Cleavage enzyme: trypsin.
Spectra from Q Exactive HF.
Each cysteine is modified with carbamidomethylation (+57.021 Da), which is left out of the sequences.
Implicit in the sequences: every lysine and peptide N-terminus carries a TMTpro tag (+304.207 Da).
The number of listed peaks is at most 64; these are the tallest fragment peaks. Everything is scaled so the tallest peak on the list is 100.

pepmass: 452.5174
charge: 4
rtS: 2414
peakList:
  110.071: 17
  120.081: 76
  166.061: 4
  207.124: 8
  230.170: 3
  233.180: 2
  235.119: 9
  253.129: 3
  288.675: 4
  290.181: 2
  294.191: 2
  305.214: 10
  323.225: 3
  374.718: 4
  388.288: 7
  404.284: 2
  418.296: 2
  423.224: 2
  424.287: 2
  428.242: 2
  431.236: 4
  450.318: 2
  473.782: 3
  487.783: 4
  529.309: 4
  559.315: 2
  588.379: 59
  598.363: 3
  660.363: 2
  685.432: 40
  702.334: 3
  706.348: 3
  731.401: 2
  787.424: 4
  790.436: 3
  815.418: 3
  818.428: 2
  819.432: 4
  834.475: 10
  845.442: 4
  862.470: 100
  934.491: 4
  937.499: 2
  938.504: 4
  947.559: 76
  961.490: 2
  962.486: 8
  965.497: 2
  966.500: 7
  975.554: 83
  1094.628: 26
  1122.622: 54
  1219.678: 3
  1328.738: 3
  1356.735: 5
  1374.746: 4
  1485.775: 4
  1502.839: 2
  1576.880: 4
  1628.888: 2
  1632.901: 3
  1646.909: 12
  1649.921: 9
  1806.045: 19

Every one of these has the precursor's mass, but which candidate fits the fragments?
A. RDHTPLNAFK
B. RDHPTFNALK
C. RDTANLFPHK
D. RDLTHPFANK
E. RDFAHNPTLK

Choice C (RDTANLFPHK).

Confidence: 0.99
Annotated peaks: 110.071: imm(H); 120.081: imm(F); 207.124: internal PH-CO; 235.119: internal PH; 288.675: b2++; 305.214: intact tag; 374.718: b4++; 423.224: b5-NH3++; 559.315: b2-NH3; 588.379: y2; 660.363: b3-NH3; 685.432: y3; 731.401: b4-NH3; 834.475: a5; 845.442: b5-NH3; 862.470: b5; 947.559: a6; 975.554: b6; 1094.628: a7; 1122.622: b7; 1219.678: b8; 1328.738: y9-H2O; 1356.735: b9